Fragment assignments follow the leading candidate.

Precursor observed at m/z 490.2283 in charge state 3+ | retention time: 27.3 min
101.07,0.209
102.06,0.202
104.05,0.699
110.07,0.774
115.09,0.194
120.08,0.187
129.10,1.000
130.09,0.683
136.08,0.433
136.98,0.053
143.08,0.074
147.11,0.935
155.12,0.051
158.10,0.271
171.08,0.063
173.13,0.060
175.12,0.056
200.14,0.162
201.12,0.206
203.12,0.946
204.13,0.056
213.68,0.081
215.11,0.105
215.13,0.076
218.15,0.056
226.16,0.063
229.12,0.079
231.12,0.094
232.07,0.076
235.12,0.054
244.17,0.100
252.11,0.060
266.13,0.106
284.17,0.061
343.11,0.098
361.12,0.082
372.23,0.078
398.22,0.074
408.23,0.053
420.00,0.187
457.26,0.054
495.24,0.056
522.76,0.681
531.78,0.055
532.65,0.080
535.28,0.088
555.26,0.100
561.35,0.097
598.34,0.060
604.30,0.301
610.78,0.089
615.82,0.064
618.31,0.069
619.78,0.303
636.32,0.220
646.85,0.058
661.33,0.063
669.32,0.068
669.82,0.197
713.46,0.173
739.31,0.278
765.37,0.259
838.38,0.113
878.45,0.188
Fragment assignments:
101.07	imm(Q)
102.06	imm(E)
104.05	imm(M)
110.07	imm(H)
129.10	y1-H2O
130.09	y1-NH3
147.11	y1
201.12	internal VE-CO
203.12	a2
229.12	internal VE
231.12	b2
232.07	internal CQ
252.11	internal HN
284.17	y2
343.11	internal ECQ-H2O
361.12	internal ECQ
398.22	y3
495.24	y8-NH3(2+)
535.28	y4
555.26	y9(2+)
610.78	y10-H2O(2+)
618.31	y5-H2O
619.78	y10(2+)
636.32	y5
669.32	y11(2+)
765.37	y6
878.45	y7
Proposed peptide: MVECQLETHNHK (0.99)
Chemical formula: C60H97N19O20S2
Theoretical neutral mass: 1467.6599 Da
Cleavages seen: 10 of 11
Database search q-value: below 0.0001
Organism: Mus musculus
Precursor neutral mass: 1467.663 Da

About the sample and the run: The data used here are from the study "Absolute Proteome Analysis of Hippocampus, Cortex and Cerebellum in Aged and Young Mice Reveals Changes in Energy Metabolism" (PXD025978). Source species: Mus musculus. Digestion was done with trypsin. Note that the data were acquired on Q Exactive HF with HCD fragmentation.